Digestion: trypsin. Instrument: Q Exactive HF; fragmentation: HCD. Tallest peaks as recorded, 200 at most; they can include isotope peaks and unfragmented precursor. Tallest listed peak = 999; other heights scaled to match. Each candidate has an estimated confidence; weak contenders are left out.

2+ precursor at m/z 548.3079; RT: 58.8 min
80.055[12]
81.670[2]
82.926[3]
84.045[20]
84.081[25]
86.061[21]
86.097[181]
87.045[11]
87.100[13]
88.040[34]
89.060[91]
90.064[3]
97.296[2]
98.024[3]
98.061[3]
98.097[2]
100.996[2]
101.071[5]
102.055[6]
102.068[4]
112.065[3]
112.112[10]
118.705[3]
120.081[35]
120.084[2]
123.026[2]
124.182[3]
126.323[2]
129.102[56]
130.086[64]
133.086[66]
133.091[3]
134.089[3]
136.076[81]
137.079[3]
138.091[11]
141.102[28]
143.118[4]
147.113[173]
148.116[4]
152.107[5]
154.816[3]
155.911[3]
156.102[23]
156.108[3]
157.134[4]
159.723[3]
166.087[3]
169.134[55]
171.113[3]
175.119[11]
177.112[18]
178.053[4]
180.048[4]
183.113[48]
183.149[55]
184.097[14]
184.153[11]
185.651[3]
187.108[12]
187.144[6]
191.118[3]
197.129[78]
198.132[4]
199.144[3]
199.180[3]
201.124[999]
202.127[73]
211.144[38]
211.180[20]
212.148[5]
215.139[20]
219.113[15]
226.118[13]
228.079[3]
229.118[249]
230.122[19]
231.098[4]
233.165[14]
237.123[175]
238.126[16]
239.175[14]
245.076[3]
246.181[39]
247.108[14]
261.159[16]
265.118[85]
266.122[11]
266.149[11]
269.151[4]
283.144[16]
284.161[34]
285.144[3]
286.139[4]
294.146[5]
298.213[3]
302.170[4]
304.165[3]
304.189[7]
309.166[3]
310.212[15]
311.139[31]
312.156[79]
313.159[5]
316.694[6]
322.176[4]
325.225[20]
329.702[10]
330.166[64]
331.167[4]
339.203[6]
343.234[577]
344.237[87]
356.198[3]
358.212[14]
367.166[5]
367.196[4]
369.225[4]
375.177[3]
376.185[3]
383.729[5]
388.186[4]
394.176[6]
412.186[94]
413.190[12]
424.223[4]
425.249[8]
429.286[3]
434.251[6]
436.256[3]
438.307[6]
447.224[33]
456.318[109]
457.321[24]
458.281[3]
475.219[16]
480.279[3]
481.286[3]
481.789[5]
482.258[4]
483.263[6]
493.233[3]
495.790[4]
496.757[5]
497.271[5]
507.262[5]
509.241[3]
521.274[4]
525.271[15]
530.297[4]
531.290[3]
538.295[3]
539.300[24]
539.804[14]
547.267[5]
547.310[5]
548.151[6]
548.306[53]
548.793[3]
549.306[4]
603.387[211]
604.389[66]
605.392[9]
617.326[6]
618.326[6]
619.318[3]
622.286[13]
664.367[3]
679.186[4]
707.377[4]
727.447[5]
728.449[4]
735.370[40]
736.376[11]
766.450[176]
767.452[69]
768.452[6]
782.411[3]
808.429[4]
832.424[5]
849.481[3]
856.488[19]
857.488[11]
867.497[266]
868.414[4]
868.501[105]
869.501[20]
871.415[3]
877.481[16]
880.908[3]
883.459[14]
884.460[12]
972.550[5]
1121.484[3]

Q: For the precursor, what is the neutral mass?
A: 1094.601 Da, i.e. (m/z − 1.00728) × 2.

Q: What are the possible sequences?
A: DLTYFLPVK [99%]

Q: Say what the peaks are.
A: 147.11 -> y1; 246.18 -> y2; 343.23 -> y3; 456.32 -> y4; 603.39 -> y5; 766.45 -> y6; 383.73 -> y6^2; 867.50 -> y7; 434.25 -> y7^2; 229.12 -> b2; 330.17 -> b3; 493.23 -> b4; 129.10 -> y1-H2O; 130.09 -> y1-NH3; 325.23 -> y3-H2O; 438.31 -> y4-H2O; 849.48 -> y7-H2O; 425.25 -> y7-H2O^2; 481.79 -> y8-H2O^2; 312.16 -> b3-H2O; 475.22 -> b4-H2O; 622.29 -> b5-H2O; 735.37 -> b6-H2O; 832.42 -> b7-H2O; 88.04 -> a1; 201.12 -> a2; 302.17 -> a3; 539.30 -> precursor-H2O^2; 548.31 -> precursor^2; 169.13 -> int PV-CO; 183.15 -> int LP-CO; 187.14 -> int LT-CO; 197.13 -> int PV; 211.14 -> int LP; 215.14 -> int LT; 233.17 -> int FL-CO; 237.12 -> int TY-CO; 247.11 -> int TY-H2O; 261.16 -> int FL; 265.12 -> int TY; 283.14 -> int YF-CO; 310.21 -> int LPV; 311.14 -> int YF; 358.21 -> int FLP; 394.18 -> int TYF-H2O; 412.19 -> int TYF; 424.22 -> int YFL; 521.27 -> int YFLP; 525.27 -> int LTYF; 84.08 -> K-NH3 immonium; 86.10 -> L/I immonium; 120.08 -> F immonium; 136.08 -> Y immonium; 87.10 -> L/I immonium iso1; 137.08 -> Y immonium iso1; 148.12 -> y1 iso1; 184.15 -> int LP-CO iso1; 198.13 -> int PV iso1; 202.13 -> a2 iso1; 212.15 -> int LP iso1; 230.12 -> b2 iso1; 238.13 -> int TY-CO iso1; 266.12 -> int TY iso1; 313.16 -> b3-H2O iso1; 331.17 -> b3 iso1; 344.24 -> y3 iso1; 413.19 -> int TYF iso1; 457.32 -> y4 iso1; 539.80 -> precursor-H2O^2 iso1; 604.39 -> y5 iso1; 605.39 -> y5 iso2; 736.38 -> b6-H2O iso1; 767.45 -> y6 iso1; 768.45 -> y6 iso2; 868.50 -> y7 iso1; 869.50 -> y7 iso2

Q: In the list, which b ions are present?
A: b2, b3 and b4.

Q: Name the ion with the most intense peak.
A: m/z 201.124, ion a2, the first 2 residues (DL), charge 1+, minus CO.